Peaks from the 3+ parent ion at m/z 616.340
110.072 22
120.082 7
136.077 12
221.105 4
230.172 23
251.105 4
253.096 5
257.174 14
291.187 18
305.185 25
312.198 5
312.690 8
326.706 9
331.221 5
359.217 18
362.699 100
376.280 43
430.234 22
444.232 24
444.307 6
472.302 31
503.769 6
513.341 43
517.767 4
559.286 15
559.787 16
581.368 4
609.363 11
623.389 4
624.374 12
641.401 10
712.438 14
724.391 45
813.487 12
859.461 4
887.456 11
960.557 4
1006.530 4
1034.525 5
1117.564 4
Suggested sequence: [TMT6plex]-ELHDYFTAQHK[TMT6plex]
Assignment confidence: confident, 99%
Calculated mass: 1845.9779 Da
Matched intensity: 89%
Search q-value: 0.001
Protein match: C_GCAxxG_C_C family protein (Dhaf_1199, B8G142)
Protein positions: 105-115
Measured neutral mass: 1845.998 Da
Stretches of unproven order: none
Peaks accounted for:
m/z 376.280: y1 +K[TMT6plex]
m/z 513.341: y2 +H
m/z 257.174: y2(2+)
m/z 641.401: y3 +Q
m/z 712.438: y4 +A
m/z 813.487: y5 +T
m/z 960.557: y6 +F
m/z 359.217: b1 +[TMT6plex]-E
m/z 472.302: b2 +L
m/z 609.363: b3 +H
m/z 305.185: b3(2+)
m/z 724.391: b4 +D
m/z 362.699: b4(2+)
m/z 887.456: b5 +Y
m/z 444.232: b5(2+)
m/z 1034.525: b6 +F
m/z 517.767: b6(2+)
m/z 623.389: y3-18
m/z 624.374: y3-17
m/z 312.690: y3-17(2+)
m/z 1117.564: b7-18
m/z 559.286: b7-18(2+)
m/z 331.221: a1
m/z 444.307: a2
m/z 581.368: a3
m/z 859.461: a5
m/z 1006.530: a6
m/z 253.096: int. HD
m/z 110.072: imm(H)
m/z 120.082: imm(F)
m/z 136.077: imm(Y)
m/z 230.172: cleaved tag
m/z 559.787: b7-18(2+) M+1

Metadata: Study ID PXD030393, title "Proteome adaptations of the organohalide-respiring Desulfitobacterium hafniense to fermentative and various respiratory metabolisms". Source species: Desulfitobacterium hafniense DCB-2. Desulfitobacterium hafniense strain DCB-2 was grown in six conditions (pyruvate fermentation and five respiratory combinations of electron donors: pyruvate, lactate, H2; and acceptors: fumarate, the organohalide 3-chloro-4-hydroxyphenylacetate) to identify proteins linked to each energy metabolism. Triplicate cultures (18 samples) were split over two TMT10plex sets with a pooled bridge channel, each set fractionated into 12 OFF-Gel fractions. Protein cleavage by trypsin. Instrument and fragmentation method: Orbitrap Fusion Lumos, HCD.